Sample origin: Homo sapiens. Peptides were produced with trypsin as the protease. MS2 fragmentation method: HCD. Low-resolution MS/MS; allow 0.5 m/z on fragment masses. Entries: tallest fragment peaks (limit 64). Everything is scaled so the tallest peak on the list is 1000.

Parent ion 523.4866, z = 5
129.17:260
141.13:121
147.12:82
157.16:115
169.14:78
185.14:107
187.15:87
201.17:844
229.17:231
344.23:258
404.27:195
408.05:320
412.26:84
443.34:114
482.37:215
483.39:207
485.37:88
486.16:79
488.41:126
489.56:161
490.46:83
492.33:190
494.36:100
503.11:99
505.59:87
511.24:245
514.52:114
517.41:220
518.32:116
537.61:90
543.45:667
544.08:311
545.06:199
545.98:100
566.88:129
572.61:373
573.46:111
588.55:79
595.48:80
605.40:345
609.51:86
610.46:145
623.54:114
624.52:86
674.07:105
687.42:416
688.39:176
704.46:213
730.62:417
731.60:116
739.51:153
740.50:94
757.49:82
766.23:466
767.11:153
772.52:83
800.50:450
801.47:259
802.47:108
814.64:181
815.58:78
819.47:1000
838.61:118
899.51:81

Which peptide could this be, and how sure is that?
1. KGEVASDLVSPANQELHVEKPLPR | 0.99

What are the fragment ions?
482.37 -> y4+ | 610.46 -> y5+ | 739.51 -> y6+ | 838.61 -> y7+ | 730.62 -> y12++ | 766.23 -> y13++ | 511.24 -> y13+++ | 814.64 -> y14++ | 543.45 -> y14+++ | 605.40 -> y16+++ | 485.37 -> b5+ | 687.42 -> b7+ | 344.23 -> b7++ | 800.50 -> b8+ | 899.51 -> b9+ | 157.16 -> y1-H2O+ | 169.14 -> b2-NH3+ | 572.61 -> y15+++ or b6+ | 688.39 -> b7+ iso1 | 740.50 -> y6+ iso1 | 801.47 -> b8+ iso1